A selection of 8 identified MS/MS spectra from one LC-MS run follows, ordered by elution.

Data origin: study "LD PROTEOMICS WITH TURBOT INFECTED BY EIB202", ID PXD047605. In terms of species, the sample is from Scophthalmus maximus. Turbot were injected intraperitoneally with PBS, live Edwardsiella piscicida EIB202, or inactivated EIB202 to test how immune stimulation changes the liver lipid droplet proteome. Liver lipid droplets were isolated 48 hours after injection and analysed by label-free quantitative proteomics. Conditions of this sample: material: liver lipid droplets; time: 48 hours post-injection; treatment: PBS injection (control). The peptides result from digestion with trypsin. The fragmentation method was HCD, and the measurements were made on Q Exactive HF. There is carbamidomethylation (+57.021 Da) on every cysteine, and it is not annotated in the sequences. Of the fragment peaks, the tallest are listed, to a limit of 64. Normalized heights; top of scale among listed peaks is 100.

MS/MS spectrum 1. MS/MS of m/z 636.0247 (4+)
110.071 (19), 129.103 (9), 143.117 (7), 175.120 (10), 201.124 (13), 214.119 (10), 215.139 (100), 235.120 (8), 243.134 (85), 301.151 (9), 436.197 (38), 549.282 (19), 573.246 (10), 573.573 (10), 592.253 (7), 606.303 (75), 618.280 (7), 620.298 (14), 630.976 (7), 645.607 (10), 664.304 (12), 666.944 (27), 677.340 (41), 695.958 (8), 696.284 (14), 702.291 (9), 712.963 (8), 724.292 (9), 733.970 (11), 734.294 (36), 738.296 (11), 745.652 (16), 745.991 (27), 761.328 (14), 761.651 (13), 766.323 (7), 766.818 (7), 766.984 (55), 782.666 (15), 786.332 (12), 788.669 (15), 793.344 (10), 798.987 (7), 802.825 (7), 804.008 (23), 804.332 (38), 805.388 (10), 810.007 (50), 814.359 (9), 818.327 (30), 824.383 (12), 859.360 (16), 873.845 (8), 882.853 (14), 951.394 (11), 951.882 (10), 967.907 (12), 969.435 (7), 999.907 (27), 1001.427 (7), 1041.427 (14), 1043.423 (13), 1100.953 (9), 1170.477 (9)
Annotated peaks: 175.12 y1 +R | 436.20 y3 +CT | 549.28 y4 +I | 606.30 y5 +G | 677.34 y6 +A | 824.38 y7 +M(ox) | 1041.43 y9 +GC | 1170.48 y10 +E | 734.29 y12++ +HC | 818.33 y14++ +PA | 882.85 y15++ +E | 951.39 y16++ +H | 999.91 y17++ +P | 666.94 y17+++ | 1043.42 y18++ +S | 695.96 y18+++ | 733.97 y19+++ +N | 766.98 y20+++ +V | 810.01 y21+++ +E | 243.13 b2 +IE | 859.36 b15++ | 573.25 b15+++ | 702.29 y12-CH4SO++ | 786.33 y14-CH4SO++ | 873.85 y15-H2O++ | 967.91 y17-CH4SO++ | 215.14 a2 | 214.12 int VN | 235.12 int PH | 301.15 int VNS | 110.07 Imm-H
Possible sequences: {"IEVNSPHEPAHCEGCM(ox)AGICTR": 0.99}
Elemental formula: C101H161N33O36S4; Theoretical neutral mass: 2540.0665 Da; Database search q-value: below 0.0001; Precursor neutral mass: 2540.070 Da

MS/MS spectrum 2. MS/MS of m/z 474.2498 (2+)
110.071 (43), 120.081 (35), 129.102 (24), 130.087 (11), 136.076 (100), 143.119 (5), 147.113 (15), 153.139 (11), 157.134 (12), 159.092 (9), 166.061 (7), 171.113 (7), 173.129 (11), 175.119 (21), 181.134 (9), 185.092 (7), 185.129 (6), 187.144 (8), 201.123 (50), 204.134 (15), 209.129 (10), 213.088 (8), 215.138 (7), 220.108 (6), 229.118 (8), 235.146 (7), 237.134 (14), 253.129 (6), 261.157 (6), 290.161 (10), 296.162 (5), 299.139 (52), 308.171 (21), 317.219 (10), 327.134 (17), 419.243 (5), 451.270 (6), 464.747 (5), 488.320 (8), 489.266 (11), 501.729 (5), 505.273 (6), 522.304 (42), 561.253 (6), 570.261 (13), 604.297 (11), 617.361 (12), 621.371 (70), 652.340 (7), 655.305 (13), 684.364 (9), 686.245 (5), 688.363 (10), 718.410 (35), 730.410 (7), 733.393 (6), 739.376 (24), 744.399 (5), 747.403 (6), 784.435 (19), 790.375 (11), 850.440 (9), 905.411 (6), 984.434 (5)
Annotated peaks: 175.12 y1 +R | 451.27 y3 +LY | 522.30 y4 +A | 621.37 y5 +V | 784.44 y6 +Y | 327.13 b2 +YY | 505.27 y4-NH3 | 299.14 a2 | 136.08 Imm-Y
Possible sequences: {"YYVALYR": 0.90}
Elemental formula: C47H66N10O11; Theoretical neutral mass: 946.4913 Da; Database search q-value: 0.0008; Precursor neutral mass: 946.485 Da

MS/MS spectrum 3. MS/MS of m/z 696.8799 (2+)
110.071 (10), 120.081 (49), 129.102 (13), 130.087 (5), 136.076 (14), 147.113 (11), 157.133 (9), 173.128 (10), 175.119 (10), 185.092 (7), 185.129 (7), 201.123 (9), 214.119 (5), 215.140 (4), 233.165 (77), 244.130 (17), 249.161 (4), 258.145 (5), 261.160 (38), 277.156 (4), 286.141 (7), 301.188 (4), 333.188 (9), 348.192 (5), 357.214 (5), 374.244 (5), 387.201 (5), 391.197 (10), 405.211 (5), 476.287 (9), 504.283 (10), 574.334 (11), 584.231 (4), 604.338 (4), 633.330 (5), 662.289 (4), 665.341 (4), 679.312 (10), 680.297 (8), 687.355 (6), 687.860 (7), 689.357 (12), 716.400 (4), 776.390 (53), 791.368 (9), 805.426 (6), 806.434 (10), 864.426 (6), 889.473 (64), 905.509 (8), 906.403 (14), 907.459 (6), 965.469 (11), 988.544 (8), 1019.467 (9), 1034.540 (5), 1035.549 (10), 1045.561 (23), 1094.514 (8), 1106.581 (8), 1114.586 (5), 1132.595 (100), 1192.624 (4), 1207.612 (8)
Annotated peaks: 175.12 y1 +R | 333.19 y3 +SA | 574.33 y5 +QI | 689.36 y6 +D | 776.39 y7 +S | 889.47 y8 +L | 988.54 y9 +V | 1045.56 y10 +G | 1132.60 y11 +S | 261.16 b2 +FI | 348.19 b3 +S | 405.21 b4 +G | 504.28 b5 +V | 1114.59 y11-H2O | 387.20 b4-H2O | 233.17 a2 | 476.29 a5 | 173.13 int IS-CO | 201.12 int IS | 244.13 int SGV | 258.15 int ISG | 357.21 int ISGV | 120.08 Imm-F
Possible sequences: {"FISGVLSDQISAR": 0.99}
Elemental formula: C61H101N17O20; Theoretical neutral mass: 1391.7409 Da; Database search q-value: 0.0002; Precursor neutral mass: 1391.745 Da

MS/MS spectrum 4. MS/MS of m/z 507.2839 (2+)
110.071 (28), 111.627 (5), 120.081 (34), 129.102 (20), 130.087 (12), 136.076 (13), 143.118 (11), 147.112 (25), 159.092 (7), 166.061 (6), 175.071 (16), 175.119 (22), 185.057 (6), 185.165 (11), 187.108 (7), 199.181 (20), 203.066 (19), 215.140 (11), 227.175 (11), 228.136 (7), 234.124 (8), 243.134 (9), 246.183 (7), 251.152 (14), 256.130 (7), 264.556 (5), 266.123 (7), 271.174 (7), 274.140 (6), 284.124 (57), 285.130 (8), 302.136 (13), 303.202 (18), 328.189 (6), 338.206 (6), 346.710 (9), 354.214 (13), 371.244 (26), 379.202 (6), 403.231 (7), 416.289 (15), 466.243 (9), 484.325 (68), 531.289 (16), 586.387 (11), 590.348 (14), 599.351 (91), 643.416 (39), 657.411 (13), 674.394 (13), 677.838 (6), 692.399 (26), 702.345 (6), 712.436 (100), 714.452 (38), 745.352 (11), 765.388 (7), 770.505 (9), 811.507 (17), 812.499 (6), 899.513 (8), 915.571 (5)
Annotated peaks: 175.12 y1 +R | 371.24 y3 +PV | 484.33 y4 +L | 599.35 y5 +D | 712.44 y6 +L | 811.51 y7 +V | 203.07 b2 +DS | 302.14 b3 +V | 354.21 y3-NH3 | 185.06 b2-H2O | 284.12 b3-H2O | 175.07 a2 | 274.14 a3 | 187.11 int SV | 328.19 int VLD
Possible sequences: {"DSVLDLPVR": 0.99}
Elemental formula: C44H76N12O15; Theoretical neutral mass: 1012.5553 Da; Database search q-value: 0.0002; Precursor neutral mass: 1012.553 Da

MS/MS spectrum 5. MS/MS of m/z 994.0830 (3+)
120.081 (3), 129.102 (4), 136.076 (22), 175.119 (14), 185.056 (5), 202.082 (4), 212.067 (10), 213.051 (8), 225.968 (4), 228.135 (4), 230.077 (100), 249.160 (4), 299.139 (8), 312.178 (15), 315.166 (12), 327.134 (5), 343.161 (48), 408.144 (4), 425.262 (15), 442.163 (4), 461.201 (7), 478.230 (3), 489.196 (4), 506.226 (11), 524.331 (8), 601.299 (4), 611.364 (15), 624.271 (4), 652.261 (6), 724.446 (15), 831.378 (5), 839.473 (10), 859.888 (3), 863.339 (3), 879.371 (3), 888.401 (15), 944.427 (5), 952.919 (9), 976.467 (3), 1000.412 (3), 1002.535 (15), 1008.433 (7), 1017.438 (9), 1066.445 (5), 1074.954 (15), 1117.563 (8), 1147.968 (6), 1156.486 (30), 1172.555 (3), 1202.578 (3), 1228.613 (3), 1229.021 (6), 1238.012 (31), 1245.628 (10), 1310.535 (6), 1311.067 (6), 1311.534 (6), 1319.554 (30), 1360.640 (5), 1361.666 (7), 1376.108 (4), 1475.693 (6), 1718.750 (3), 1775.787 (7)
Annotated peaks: 175.12 y1 +R | 312.18 y2 +H | 425.26 y3 +L | 524.33 y4 +V | 611.36 y5 +S | 724.45 y6 +L | 839.47 y7 +D | 1002.54 y8 +Y | 1117.56 y9 +D | 1245.63 y10 +Q | 1360.64 y11 +D | 1475.69 y12 +D | 831.38 y14++ +GE | 1718.75 y15 +G | 859.89 y15++ | 1775.79 y16 +G | 888.40 y16++ | 952.92 y17++ +E | 1017.44 y18++ +E | 1074.95 y19++ +D | 1156.49 y20++ +Y | 1238.01 y21++ +Y | 1319.55 y22++ +Y | 230.08 b2 +DN | 343.16 b3 +I | 506.23 b4 +Y | 1008.43 y18-H2O++ | 1066.45 y19-NH3++ | 1147.97 y20-NH3++ | 1229.02 y21-H2O++ | 1310.54 y22-H2O++ | 212.07 b2-H2O | 213.05 b2-NH3 | 489.20 b4-NH3 | 652.26 b5-NH3 | 202.08 a2 | 315.17 a3 | 478.23 a4 | 228.14 int NI | 299.14 int YY-CO | 327.13 int YY | 408.14 int YDE | 442.16 int YYD | 136.08 Imm-Y
Possible sequences: {"DNIYYYDEEGGGEDDQDYDLSVLHR": 0.99}
Elemental formula: C128H178N32O51; Theoretical neutral mass: 2979.2319 Da; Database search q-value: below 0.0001; Precursor neutral mass: 2979.227 Da

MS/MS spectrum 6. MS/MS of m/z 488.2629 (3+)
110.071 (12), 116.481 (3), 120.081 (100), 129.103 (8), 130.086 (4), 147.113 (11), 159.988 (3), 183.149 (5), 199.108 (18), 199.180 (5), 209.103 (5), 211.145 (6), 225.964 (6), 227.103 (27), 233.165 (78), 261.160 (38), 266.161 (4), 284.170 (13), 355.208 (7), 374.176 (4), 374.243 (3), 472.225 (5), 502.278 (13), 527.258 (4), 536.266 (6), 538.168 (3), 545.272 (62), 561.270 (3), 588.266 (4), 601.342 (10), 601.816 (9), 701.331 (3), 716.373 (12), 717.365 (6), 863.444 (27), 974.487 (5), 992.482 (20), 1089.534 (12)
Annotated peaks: 147.11 y1 +K | 284.17 y2 +H | 355.21 y3 +A | 502.28 y4 +F | 601.34 y5 +V | 716.37 y6 +D | 863.44 y7 +F | 992.48 y8 +E | 1089.53 y9 +P | 545.27 y9++ | 601.82 y10++ +I | 261.16 b2 +FI | 374.24 b3 +I | 129.10 y1-H2O | 130.09 y1-NH3 | 266.16 y2-H2O | 974.49 y8-H2O | 536.27 y9-H2O++ | 233.17 a2 | 183.15 int IP-CO | 199.11 int PE-CO | 209.10 int AH | 211.15 int IP | 227.10 int PE | 588.27 int PEFDV | 110.07 Imm-H | 120.08 Imm-F
Possible sequences: {"FIIPEFDVFAHK": 0.99}
Elemental formula: C73H103N15O17; Theoretical neutral mass: 1461.7656 Da; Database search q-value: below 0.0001; Precursor neutral mass: 1461.767 Da

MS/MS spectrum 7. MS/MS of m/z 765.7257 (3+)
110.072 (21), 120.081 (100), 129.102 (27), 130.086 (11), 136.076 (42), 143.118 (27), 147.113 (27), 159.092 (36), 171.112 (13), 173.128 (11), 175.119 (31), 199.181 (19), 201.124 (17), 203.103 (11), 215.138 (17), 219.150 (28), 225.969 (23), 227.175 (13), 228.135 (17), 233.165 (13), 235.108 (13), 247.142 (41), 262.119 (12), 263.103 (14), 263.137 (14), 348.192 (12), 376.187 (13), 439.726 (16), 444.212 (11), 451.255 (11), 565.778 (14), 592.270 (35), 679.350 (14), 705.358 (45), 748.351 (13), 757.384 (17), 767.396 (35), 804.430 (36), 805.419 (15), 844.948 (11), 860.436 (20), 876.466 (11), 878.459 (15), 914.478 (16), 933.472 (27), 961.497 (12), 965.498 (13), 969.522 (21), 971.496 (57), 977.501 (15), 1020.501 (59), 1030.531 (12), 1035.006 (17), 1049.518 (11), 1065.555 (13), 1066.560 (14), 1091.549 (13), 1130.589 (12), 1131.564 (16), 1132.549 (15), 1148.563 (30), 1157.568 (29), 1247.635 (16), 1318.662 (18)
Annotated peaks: 147.11 y1 +K | 592.27 y5 | 705.36 y6 +I | 804.43 y7 +V | 933.47 y8 +E | 1020.50 y9 +S | 1148.56 y10 +Q | 1247.64 y11 +V | 1318.66 y12 +A | 247.14 b2 +VF | 348.19 b3 +T | 878.46 b8 | 977.50 b9 +V | 129.10 y1-H2O | 130.09 y1-NH3 | 565.78 y10-H2O++ | 965.50 y18-H2O++ | 860.44 b8-H2O | 1030.53 b10-H2O | 1130.59 b11-NH3 | 219.15 a2 | 143.12 int VA-CO | 171.11 int VA | 215.14 int TL | 228.14 int VQ | 444.21 int VQSE | 120.08 Imm-F
Possible sequences: {"VFTMANTLVAVQSEVICDAVK": 0.99}
Elemental formula: C100H167N25O32S2; Theoretical neutral mass: 2294.1650 Da; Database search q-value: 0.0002; Precursor neutral mass: 2294.155 Da

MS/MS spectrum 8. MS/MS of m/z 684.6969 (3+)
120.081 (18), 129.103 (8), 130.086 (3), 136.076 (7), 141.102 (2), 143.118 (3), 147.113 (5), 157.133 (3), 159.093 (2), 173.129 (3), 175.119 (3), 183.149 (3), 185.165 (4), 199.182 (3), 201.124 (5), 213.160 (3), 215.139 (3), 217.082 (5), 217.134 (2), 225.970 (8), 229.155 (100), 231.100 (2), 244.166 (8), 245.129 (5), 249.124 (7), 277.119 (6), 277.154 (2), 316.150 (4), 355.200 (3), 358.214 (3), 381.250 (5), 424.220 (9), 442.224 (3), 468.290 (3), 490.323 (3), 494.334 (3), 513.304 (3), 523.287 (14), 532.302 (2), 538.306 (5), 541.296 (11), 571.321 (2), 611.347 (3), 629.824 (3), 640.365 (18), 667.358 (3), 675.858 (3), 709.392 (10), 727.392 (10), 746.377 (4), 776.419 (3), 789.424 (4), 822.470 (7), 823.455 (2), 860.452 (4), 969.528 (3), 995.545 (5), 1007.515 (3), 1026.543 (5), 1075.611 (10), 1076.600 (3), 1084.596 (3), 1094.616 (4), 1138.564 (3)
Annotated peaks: 147.11 y1 +K | 244.17 y2 +P | 789.42 y7 | 860.45 y8 +A | 1007.52 y9 +F | 217.08 b2 +TD | 316.15 b3 +V | 776.42 b7 | 129.10 y1-H2O | 130.09 y1-NH3 | 629.82 y12-H2O++ | 611.35 b6-H2O | 1026.54 p++ | 120.08 Imm-F
Possible sequences: {"TDVLSLFPATFATAEMIPK": 0.90}
Elemental formula: C95H150N20O28S; Theoretical neutral mass: 2051.0649 Da; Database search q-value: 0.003; Precursor neutral mass: 2051.069 Da